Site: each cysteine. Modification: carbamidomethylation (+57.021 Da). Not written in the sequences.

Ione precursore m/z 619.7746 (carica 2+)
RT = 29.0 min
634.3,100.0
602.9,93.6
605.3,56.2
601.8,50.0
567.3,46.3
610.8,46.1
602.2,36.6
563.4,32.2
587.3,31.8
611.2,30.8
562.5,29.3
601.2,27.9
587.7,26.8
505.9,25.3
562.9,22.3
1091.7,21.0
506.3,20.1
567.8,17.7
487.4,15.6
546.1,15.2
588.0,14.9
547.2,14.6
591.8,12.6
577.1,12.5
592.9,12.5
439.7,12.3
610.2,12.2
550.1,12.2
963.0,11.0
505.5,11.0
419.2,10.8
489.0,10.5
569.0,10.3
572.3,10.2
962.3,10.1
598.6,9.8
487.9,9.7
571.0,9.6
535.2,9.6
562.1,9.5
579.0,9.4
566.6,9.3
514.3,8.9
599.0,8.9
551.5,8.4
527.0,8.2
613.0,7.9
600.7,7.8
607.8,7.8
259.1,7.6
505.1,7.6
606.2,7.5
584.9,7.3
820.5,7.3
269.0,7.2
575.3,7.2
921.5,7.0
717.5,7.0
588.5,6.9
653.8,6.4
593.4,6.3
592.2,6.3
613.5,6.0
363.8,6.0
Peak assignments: 547.2 y_5, 634.3 y_6 +S, 921.5 y_9 +TSV, 506.3 b_5, 605.3 b_6 +V, 962.3 b_10, 259.1 y_2-H2O, 587.3 b_6-H2O, 419.2 y_4 or b_4, 610.8 prec-H2O 2+, 606.2 b_6 iso1
Top candidate: STETSVSQAAEE, high
PTMs: none | Theoretical neutral mass: 1237.5310 Da | Explained intensity: 27%

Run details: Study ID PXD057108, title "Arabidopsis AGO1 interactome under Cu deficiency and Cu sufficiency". Sample origin: Arabidopsis thaliana. Seedlings grown 12 days on Cu-sufficient or Cu-deficient plates; TST-AGO1 complexes purified on Strep-Tactin XT; short SDS-PAGE, in-gel trypsin digestion, C18 desalting; nanoLC C18 60 min gradient, Orbitrap Fusion positive DDA Top50 with CID ion-trap MS/MS. The sample: strain: Col-0; material: seedlings; time: 12 days growth; extract: Strep-Tactin affinity purification of TST-AGO1 complexes. The proteins underwent trypsin digestion. The mass spectrometer used was Orbitrap Fusion, with CID as the fragmentation method. Expect fragment mass errors of up to 0.5 m/z.